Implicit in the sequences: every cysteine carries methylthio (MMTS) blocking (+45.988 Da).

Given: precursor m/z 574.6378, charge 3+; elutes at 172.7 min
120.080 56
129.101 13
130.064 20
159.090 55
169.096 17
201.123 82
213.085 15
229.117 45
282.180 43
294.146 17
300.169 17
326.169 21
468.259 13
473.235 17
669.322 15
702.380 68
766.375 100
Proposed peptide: DLFPALWIPDLFM[+15.9949]K
ID confidence: probable
Formula: C85H124N16O20S | Calculated mass: 1720.8899 Da | Error: +1.0 ppm | Bonds covered: 5 of 13 | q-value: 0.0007
Fragment assignments:
immonium F 120.080
y1-H2O 129.101
immonium W 159.090
internal-PA 169.096
a2 201.123
internal-PD 213.085
b2 229.117
internal-PAL 282.180
y2 294.146
internal-LW 300.169
internal-IPD 326.169
internal-PALW 468.259
b4 473.235
y5 669.322
y6-CH4SO 702.380
y6 766.375

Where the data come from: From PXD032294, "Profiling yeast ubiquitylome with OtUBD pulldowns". The material is from Saccharomyces cerevisiae. The proteins had been digested by trypsin. For these measurements the instrument was Q Exactive.